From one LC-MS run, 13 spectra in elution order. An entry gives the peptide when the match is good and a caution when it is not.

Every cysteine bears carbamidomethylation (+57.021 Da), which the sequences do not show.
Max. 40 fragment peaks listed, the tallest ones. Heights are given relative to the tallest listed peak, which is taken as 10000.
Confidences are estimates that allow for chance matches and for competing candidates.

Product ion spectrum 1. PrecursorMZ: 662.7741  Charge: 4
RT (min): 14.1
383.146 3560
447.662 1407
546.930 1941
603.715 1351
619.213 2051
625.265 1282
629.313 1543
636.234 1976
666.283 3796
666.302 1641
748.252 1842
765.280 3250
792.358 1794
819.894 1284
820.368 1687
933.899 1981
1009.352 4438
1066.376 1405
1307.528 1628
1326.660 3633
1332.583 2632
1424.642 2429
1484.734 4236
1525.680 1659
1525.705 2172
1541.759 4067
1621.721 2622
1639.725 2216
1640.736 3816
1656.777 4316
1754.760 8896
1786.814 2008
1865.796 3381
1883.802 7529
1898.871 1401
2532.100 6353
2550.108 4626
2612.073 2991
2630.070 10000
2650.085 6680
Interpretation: unknown
Observed mass: 2647.067 Da

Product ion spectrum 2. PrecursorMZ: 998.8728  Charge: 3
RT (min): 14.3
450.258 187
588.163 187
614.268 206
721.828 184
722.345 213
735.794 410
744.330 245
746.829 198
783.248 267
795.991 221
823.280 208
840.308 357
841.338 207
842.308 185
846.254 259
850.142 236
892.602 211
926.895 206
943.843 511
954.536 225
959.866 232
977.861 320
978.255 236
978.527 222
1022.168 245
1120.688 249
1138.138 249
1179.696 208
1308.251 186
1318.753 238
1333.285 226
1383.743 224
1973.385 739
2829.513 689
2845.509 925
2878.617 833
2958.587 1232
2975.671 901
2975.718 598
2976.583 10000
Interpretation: no confident match
Observed mass: 2993.597 Da

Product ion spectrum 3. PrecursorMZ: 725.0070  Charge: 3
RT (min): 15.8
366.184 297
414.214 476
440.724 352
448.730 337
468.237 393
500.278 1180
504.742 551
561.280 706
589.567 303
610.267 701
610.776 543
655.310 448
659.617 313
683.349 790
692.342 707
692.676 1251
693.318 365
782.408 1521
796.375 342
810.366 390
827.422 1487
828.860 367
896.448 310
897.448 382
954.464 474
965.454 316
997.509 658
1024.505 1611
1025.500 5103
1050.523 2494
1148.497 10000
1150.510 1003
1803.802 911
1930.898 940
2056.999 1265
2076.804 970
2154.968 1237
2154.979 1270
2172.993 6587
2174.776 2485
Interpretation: NQKPSQVNGAPGS(ph)PTEPAGQK with an M+1 precursor [90%]
Formula: C87H143N28O35P; Bond coverage: 9 of 20; Observed mass: 2171.999 Da (M+1 peak)
Peak annotations: y5+ = 500.278, y8+ = 827.422, y8++ = 414.214, y11+ = 1148.497, y12++ = 610.267, y19++ = 965.454, b6+ = 683.349, b7+ = 782.408, b8+ = 896.448, b8++ = 448.730, b10+ = 1024.505, b11++ = 561.280, y11-H3PO4+ = 1050.523, b9-H2O++ = 468.237, b8+ M+1 = 897.448, b10+ M+1 = 1025.500

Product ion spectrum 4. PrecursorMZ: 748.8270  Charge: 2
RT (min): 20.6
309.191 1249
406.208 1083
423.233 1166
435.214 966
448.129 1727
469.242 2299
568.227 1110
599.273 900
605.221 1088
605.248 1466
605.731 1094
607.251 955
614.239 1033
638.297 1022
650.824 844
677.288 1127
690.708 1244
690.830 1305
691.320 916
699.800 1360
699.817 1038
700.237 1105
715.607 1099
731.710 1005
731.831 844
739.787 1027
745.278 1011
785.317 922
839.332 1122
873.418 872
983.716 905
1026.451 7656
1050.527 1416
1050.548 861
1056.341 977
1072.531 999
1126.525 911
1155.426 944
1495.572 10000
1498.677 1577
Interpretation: no reliable match
Observed mass: 1495.639 Da

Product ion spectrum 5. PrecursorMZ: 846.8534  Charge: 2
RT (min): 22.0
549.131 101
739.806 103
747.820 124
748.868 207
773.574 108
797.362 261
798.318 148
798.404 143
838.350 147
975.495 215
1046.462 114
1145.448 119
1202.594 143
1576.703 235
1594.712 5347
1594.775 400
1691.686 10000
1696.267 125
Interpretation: none found
Observed mass: 1691.692 Da

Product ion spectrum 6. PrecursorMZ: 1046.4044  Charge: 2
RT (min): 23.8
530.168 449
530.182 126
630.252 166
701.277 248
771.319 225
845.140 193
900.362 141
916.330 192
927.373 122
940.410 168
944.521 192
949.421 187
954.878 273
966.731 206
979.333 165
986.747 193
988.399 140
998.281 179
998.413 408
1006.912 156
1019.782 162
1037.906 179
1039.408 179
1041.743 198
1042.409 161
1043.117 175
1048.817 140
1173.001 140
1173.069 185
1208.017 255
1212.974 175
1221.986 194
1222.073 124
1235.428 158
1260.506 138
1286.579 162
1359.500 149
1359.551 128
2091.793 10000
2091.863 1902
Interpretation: no confident match
Observed mass: 2090.794 Da

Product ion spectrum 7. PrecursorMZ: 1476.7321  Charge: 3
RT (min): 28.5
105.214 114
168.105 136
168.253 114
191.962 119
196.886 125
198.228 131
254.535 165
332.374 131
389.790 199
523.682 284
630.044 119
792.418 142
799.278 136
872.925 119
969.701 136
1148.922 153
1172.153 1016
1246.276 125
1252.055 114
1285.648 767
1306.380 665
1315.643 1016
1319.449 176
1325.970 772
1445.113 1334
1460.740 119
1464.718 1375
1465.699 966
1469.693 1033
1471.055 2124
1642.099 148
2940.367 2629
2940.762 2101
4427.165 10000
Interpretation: unidentified
Observed mass: 4427.174 Da

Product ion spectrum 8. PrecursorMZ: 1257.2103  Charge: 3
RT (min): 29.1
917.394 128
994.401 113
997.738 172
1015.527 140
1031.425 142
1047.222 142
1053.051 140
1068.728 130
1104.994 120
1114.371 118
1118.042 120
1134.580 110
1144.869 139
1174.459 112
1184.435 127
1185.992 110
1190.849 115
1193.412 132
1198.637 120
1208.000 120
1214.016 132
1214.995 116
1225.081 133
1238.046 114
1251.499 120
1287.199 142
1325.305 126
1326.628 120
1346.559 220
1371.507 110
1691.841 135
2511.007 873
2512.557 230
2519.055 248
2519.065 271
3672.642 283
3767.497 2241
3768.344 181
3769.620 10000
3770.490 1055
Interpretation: none found
Observed mass: 3768.609 Da

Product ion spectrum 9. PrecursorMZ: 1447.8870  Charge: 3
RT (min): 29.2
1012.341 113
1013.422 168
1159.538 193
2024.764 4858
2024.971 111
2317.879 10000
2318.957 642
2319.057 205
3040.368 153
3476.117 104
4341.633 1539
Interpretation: not identified
Observed mass: 4340.639 Da

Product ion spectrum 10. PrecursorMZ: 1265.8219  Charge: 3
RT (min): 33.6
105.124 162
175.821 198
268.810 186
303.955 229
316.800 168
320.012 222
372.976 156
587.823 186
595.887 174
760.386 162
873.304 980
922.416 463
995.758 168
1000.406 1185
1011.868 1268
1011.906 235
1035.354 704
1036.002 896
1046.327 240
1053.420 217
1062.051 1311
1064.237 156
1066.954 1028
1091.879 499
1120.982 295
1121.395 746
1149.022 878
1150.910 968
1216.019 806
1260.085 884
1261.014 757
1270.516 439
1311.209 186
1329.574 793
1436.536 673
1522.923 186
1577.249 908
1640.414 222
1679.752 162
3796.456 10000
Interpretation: unassigned
Observed mass: 3794.444 Da

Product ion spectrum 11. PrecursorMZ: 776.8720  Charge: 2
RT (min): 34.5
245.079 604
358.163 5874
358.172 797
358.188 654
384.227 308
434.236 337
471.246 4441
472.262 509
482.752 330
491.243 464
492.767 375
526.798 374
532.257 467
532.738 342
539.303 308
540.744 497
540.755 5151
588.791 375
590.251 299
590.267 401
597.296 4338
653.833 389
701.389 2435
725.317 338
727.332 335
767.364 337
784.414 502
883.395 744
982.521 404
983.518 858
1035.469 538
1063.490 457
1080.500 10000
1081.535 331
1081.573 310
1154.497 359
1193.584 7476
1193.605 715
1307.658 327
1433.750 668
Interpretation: none found
Observed mass: 1551.729 Da

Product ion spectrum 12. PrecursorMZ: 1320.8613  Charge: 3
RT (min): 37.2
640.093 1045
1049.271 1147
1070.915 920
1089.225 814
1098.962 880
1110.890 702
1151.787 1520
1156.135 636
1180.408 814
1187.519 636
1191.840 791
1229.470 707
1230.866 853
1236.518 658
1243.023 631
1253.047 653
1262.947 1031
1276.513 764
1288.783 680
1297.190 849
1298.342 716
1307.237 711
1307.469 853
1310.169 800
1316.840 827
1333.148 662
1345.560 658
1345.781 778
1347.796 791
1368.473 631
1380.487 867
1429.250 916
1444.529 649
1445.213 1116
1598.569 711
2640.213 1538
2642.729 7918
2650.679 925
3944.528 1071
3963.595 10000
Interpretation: not identified
Observed mass: 3959.562 Da

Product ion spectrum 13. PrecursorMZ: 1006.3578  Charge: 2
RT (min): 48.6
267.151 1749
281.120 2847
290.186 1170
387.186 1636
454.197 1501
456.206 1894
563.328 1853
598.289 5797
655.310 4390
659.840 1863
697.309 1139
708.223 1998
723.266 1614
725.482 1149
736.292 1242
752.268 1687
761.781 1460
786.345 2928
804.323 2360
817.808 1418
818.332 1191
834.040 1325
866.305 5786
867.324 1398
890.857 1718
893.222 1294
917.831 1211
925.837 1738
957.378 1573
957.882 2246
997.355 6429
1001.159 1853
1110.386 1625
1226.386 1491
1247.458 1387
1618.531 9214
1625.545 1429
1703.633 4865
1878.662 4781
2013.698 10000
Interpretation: unassigned
Observed mass: 2010.701 Da

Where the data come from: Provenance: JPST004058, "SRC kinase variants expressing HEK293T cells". Biological source: Homo sapiens. Sample details: strain: HEK293T; material: cell lysate; extract: TiO2 phosphopeptide enrichment. Digestion was done with trypsin.